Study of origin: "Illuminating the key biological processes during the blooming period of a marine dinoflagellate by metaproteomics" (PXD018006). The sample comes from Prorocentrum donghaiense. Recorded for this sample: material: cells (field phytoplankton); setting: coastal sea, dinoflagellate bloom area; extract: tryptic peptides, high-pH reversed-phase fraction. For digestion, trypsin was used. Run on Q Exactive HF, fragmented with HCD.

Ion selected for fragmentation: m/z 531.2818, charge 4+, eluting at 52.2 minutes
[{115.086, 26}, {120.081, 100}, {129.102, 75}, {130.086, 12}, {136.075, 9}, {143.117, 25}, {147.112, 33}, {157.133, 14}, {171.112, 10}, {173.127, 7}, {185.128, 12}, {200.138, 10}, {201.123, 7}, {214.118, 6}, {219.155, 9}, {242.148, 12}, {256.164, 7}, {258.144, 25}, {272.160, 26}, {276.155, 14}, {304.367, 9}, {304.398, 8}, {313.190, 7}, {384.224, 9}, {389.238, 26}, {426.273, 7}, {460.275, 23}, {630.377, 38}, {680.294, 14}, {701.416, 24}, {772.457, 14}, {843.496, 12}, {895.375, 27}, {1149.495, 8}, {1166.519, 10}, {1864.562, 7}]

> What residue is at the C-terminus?
Lysine (K).

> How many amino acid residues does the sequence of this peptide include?
Residue count: 21.

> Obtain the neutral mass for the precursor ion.
Mass (neutral) 2121.098 Da, computed as (m/z − 1.00728) × 4.

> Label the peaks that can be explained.
| m/z | ion |
|---|---|
| 147.112 | y1 +K |
| 276.155 | y2 +E |
| 389.238 | y3 +I |
| 460.275 | y4 +A |
| 630.377 | y6 +VA |
| 701.416 | y7 +A |
| 772.457 | y8 +A |
| 843.496 | y9 +A |
| 680.294 | b6 |
| 895.375 | b8 +TN |
| 1166.519 | b11 +ISA |
| 129.102 | y1-H2O |
| 130.086 | y1-NH3 |
| 258.144 | y2-H2O |
| 1149.495 | b11-NH3 |
| 143.117 | AV-CO internal |
| 157.133 | AI-CO internal |
| 171.112 | AV internal |
| 173.127 | IS-CO internal |
| 185.128 | AI internal |
| 201.123 | IS internal |
| 214.118 | AAA internal |
| 242.148 | AAV internal |
| 256.164 | AIA internal |
| 272.160 | ISA internal |
| 120.081 | F immonium |

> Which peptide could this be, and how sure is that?
FKSDSDTNISAIAAAVAAIEK
Probability: 0.99

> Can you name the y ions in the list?
y1, y2, y3, y4, y6, y7, y8 and y9.